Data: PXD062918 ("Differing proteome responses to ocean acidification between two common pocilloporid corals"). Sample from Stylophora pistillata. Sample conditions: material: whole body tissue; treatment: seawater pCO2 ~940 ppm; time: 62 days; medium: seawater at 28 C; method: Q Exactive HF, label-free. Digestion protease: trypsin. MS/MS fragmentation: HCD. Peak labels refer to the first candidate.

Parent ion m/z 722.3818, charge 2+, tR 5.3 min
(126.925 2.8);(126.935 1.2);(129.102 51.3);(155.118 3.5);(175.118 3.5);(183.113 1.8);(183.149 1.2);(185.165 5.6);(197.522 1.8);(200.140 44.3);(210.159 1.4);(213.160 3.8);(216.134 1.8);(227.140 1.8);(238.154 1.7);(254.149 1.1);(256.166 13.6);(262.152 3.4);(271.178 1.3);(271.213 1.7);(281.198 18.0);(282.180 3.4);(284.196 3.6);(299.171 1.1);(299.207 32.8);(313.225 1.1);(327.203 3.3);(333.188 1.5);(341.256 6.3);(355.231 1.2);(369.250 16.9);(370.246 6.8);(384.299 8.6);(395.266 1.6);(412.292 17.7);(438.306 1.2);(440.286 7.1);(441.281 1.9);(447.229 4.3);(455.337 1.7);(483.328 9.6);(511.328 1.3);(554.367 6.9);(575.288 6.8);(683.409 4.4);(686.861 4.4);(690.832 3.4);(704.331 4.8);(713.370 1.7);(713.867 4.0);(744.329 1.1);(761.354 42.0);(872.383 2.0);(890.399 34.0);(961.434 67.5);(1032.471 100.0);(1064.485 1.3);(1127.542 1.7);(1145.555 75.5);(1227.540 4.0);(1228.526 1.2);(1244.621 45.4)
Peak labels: y1 +R = 175.12, y2 +S = 262.15, y3 +A = 333.19, y4 +N = 447.23, y5 +Q = 575.29, y6 +E = 704.33, y7 +G = 761.35, y8 +E = 890.40, y9 +A = 961.43, y10 +A = 1032.47, y11 +I = 1145.56, y12 +V = 1244.62, y13 2+ +K = 686.86, b2 +AK = 200.14, b3 +V = 299.21, b4 +I = 412.29, b5 +A = 483.33, b6 +A = 554.37, b7 +E = 683.41, y7-NH3 = 744.33, y8-H2O = 872.38, y11-H2O = 1127.54, b2-NH3 = 183.11, b3-H2O = 281.20, b3-NH3 = 282.18, b4-NH3 = 395.27, a3 = 271.21, a4 = 384.30, a5 = 455.34, prec-H2O 2+ = 713.37, prec-NH3 2+ = 713.87, internal-VI-CO = 185.17, internal-VI = 213.16, internal-IAA = 256.17, internal-VIA = 284.20, internal-KVI = 341.26, internal-VIAA = 355.23
Possible peptides:
1. AKVIAAEGEQNASR [99%]
Mass error: +0.9 ppm
Intensity explained: 83%
Bond coverage: 13 of 13
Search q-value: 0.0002
From protein: Mechanosensory protein 2 (mec-2, A0A2B4SE63)
Position in protein: 239-252
Taxon: Stylophora pistillata
Precursor neutral mass: 1442.749 Da
Order not fixed by the main ion series: none